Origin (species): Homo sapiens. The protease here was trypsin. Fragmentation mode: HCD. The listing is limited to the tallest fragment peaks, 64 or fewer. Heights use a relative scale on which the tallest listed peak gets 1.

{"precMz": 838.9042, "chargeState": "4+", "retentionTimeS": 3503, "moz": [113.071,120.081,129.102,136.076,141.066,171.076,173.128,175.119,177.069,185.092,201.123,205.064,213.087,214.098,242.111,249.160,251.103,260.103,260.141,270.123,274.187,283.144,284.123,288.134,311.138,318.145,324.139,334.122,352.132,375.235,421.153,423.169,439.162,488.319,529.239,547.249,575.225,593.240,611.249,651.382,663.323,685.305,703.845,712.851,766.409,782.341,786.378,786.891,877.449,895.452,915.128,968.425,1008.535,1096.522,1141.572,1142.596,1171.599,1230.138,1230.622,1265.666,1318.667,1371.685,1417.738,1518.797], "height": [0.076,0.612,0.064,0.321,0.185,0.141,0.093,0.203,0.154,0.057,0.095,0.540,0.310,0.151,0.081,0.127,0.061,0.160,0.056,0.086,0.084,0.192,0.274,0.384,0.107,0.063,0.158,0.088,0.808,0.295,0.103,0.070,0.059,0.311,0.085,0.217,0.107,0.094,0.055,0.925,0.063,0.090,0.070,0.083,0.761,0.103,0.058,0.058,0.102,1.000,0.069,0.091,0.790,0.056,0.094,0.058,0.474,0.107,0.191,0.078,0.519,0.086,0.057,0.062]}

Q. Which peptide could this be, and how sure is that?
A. M(+15.99)GFSTAPDAPYTHWKQTVFYLEDYLTVR (confidence 99%)

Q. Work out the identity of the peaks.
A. 175.119 y1, 274.187 y2, 375.235 y3, 488.319 y4, 651.382 y5, 766.409 y6, 895.452 y7, 1008.535 y8, 1171.599 y9, 1318.667 y10, 1417.738 y11, 1518.797 y12, 1371.685 y22++, 205.064 b2, 352.132 b3, 439.162 b4, 611.249 b6, 877.449 y7-H2O, 141.066 b2-CH4SO, 288.134 b3-CH4SO, 334.122 b3-H2O, 421.153 b4-H2O, 547.249 b6-CH4SO, 593.240 b6-H2O, 177.069 a2, 324.139 a3, 173.128 internal TV-CO, 185.092 internal PD-CO, 201.123 internal TV, 213.087 internal PD, 283.144 internal FY-CO, 284.123 internal APD, 311.138 internal FY, 685.305 internal PYTHW, 120.081 Imm-F, 136.076 Imm-Y

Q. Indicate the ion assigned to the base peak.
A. The signal at m/z 895.452 is annotated y7: the last 7 residues (EDYLTVR), charge 1+.

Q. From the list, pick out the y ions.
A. y1, y2, y3, y4, y5, y6, y7, y8, y9, y10, y11, y12 and y22.

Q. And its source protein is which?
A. Protein arginine N-methyltransferase 8 (PRMT8, Q9NR22), residues 322 to 349.

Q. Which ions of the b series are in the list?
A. b2, b3, b4 and b6.